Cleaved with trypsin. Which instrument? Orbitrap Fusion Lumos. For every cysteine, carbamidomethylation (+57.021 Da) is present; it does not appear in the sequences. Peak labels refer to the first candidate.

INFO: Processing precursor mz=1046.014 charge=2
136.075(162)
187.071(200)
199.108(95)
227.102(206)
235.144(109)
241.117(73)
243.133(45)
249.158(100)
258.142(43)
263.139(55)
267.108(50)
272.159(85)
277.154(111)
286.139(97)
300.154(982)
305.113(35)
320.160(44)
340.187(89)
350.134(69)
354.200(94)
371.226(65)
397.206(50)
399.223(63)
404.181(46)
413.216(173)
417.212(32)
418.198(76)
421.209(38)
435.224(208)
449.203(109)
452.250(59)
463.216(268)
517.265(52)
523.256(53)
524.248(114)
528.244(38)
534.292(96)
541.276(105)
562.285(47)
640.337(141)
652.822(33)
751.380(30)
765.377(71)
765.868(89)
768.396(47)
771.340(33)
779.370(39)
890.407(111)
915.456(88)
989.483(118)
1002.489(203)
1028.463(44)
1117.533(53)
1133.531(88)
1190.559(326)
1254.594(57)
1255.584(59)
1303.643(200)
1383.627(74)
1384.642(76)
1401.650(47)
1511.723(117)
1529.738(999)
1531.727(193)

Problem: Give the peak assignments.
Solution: 413.216 [y3+ +HEK] | 541.276 [y4+ +Q] | 640.337 [y5+ +V] | 768.396 [y6+ +Q] | 915.456 [y7+ +F] | 1002.489 [y8+ +S] | 1133.531 [y9+ +M] | 1190.559 [y10+ +G] | 1303.643 [y11+ +L] | 1529.738 [y13+ +PE] | 765.377 [y13++] | 187.071 [b2+ +GE] | 300.154 [b3+ +I] | 463.216 [b4+ +Y] | 562.285 [b5+ +V] | 258.142 [y2-H2O+] | 523.256 [y4-H2O+] | 524.248 [y4-NH3+] | 751.380 [y6-NH3+] | 1511.723 [y13-H2O+] | 272.159 [a3+] | 435.224 [a4+] | 534.292 [a5+] | 199.108 [internal-PE-CO] | 227.102 [internal-PE] | 235.144 [internal-YV-CO] | 243.133 [internal-EI] | 249.158 [internal-IY-CO] | 263.139 [internal-YV] | 267.108 [internal-HE] | 277.154 [internal-IY] | 340.187 [internal-PEL] | 397.206 [internal-PELG] | 528.244 [internal-PELGM] | 136.075 [immonium Y]

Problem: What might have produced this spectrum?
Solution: GEIYVPELGMSFQVQHEK
How sure: 99%

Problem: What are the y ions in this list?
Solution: y3, y4, y5, y6, y7, y8, y9, y10, y11 and y13.

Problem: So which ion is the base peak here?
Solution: m/z 1529.738 is labelled y13+, which refers to the last 13 residues (PELGMSFQVQHEK), charge 1+.

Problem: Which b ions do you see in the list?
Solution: b2, b3, b4 and b5.